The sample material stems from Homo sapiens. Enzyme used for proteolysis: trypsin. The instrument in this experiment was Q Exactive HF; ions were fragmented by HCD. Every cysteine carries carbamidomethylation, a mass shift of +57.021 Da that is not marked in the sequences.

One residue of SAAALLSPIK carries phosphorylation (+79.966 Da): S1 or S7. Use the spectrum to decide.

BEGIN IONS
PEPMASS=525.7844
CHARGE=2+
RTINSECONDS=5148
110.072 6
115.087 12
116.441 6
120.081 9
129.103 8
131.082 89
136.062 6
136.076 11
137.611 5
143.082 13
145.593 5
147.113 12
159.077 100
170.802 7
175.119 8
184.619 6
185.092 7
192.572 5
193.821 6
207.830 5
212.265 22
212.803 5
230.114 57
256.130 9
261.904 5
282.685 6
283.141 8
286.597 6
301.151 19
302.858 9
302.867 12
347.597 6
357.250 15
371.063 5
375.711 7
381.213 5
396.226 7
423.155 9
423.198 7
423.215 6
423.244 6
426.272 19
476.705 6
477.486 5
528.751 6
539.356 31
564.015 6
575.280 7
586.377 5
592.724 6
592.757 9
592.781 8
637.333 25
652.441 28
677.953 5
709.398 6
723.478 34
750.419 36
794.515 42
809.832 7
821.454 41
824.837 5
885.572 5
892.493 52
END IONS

S7 accounts for b2 at 159.077, b3 at 230.114 and y8 at 892.493, which S1 cannot do. Modified at S7: SAAALLS(ph)PIK.

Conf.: 0.99
Assignments: {"147.11": "y1", "357.25": "y3", "637.33": "y5", "750.42": "y6", "375.71": "y6²⁺", "821.45": "y7", "892.49": "y8", "159.08": "b2", "230.11": "b3", "301.15": "b4", "129.10": "y1-H2O", "426.27": "y4-H3PO4", "539.36": "y5-H3PO4", "652.44": "y6-H3PO4", "723.48": "y7-H3PO4", "794.52": "y8-H3PO4", "283.14": "b4-H2O", "396.23": "b5-H2O", "131.08": "a2", "115.09": "int. AA-CO", "143.08": "int. AA"}